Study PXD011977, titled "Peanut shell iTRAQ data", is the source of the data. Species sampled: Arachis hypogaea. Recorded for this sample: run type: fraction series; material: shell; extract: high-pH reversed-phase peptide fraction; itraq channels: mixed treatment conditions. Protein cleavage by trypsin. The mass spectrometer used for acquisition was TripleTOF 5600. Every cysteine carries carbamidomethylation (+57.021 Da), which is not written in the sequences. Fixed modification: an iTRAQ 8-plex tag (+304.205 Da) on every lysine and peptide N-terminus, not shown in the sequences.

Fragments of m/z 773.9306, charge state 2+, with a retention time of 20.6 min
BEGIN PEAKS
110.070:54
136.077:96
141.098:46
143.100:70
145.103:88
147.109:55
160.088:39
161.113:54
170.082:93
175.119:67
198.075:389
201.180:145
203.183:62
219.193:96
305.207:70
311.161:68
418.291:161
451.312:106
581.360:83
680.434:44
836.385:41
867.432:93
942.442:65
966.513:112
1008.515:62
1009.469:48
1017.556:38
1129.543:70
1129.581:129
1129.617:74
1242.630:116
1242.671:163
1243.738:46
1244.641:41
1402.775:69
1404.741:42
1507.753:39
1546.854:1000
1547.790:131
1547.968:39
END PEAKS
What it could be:
* LYVGSQSLGYR (90%)
Calculated monoisotopic mass: 1545.8458 Da | Cleavages seen: 4 of 10 | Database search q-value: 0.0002 | Order not shown by the fragments: G4-Y10
Marked peaks:
p: 1546.854
b1: 418.291
y10: 1129.581
y9: 966.513
Imm-Y: 136.077
y8: 867.432
b2: 581.360
y1: 175.119
b3: 680.434